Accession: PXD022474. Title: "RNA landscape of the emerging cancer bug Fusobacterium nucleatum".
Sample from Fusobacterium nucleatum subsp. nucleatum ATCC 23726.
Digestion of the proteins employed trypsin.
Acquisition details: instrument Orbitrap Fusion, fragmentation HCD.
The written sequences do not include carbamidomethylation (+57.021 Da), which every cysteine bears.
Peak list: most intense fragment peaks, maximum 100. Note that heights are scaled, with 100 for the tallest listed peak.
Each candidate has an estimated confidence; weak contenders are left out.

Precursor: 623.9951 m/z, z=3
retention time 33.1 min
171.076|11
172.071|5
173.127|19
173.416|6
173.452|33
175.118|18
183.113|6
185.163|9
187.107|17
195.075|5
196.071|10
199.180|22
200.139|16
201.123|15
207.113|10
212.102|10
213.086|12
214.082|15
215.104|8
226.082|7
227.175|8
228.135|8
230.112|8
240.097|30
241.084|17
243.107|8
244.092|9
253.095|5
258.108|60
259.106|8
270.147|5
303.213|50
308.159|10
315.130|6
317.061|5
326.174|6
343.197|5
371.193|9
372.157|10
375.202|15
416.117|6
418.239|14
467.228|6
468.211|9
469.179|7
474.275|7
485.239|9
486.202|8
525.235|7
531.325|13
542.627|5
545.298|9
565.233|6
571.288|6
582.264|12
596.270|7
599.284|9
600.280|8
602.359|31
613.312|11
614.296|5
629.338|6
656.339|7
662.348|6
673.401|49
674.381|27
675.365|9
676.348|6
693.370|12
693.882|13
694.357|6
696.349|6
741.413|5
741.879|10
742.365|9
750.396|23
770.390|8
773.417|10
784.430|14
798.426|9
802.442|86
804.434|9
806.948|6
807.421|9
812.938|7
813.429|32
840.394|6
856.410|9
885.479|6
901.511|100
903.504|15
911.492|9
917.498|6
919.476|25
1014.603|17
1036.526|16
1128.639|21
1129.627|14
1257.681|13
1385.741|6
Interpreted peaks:
- y2, 303.213
- y3, 418.239
- y4, 531.325
- y5, 602.359
- y6, 673.401
- y7, 802.442
- y8, 901.511
- y9, 1014.603
- y10, 1128.639
- y11, 1257.681
- y11++, 629.338
- y13, 1385.741
- y13++, 693.370
- y14++, 750.396
- b2, 258.108
- b3, 371.193
- b4, 485.239
- y7-H2O, 784.430
- y14-NH3++, 741.879
- y15-NH3++, 798.426
- b2-H2O, 240.097
- b2-NH3, 241.084
- b4-H2O, 467.228
- b4-NH3, 468.211
- b5-NH3, 525.235
- b6-NH3, 596.270
- a2, 230.112
- a3, 343.197
- int. NG, 172.071
- int. NI-CO, 200.139
- int. EN-H2O, 226.082
- int. NI, 228.135
- int. NGA, 243.107
- int. EN, 244.092
- int. AEN, 315.130
Peptide candidates:
- [Acetyl]-TNINGAENIVEAAIDRK - 0.70